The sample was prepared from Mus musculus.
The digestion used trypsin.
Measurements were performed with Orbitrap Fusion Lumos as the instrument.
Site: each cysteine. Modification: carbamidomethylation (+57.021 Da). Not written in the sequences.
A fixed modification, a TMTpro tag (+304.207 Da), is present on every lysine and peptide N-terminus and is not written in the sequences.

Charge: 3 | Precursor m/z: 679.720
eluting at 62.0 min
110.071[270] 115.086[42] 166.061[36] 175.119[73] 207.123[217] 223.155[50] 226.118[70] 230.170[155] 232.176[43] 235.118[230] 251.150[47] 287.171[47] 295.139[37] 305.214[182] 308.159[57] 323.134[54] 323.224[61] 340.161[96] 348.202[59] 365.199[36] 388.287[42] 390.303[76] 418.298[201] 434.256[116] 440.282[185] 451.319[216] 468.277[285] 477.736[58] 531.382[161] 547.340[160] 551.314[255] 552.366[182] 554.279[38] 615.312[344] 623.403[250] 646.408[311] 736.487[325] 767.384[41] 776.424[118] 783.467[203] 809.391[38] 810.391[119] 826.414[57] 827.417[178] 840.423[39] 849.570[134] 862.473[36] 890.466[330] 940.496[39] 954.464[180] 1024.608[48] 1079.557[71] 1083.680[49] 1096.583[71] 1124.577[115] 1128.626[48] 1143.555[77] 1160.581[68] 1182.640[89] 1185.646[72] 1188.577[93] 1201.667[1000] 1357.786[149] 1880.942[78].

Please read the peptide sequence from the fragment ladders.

From precursor m/z 679.720 and charge 3+, the neutral mass comes to 2036.138 Da.

Take water plus a proton (19.018) as the start and read the y series from the C-terminus:
y1 451.319: +432.301 = K(+304.21)
y2 552.366: +101.047 = T
y3 623.403: +71.037 = A
y4 736.487: +113.084 = L/I
y5 849.570: +113.083 = L/I
y7 1083.680: +234.110 = tentatively A + Y, or F + S, or H + P, order unknown
Difference between MH+ and the last y ion: 953.47 = unidentified residues

b ladder from the N-terminus, baseline proton = 1.007:
b1 468.277: +467.270 = Y with the terminal +304.21
b2 615.312: +147.035 = M(+15.99)
b4 840.423: +225.111 = tentatively P + Q, order unknown
b5 954.464: +114.041 = N
b7 1188.577: +234.113 = tentatively A + Y, or F + S, or H + P, order unknown

Sequence with mass gaps: YM[Oxidation]{225.111}N{234.113}LLATK. I and L are not distinguished.

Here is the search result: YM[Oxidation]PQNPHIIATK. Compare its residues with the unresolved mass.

Gap 225.111 -> PQ (225.111)
Gap 234.113 -> PH (234.112)
The peptide's calculated mass is 2036.137 Da.

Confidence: confident
Fragment assignments:
- 110.071: immonium H
- 305.214: tag ion
- 340.161: int(PQN)
- 348.202: int(PHI)
- 440.282: a1+
- 451.319: y1+
- 468.277: b1+
- 551.314: b2-CH4SO+
- 552.366: y2+
- 615.312: b2+
- 623.403: y3+
- 736.487: y4+
- 776.424: b4-CH4SO+
- 840.423: b4+
- 849.570: y5+
- 890.466: b5-CH4SO+
- 954.464: b5+
- 1083.680: y7+
- 1124.577: b7-CH4SO+
- 1160.581: a7+
- 1188.577: b7+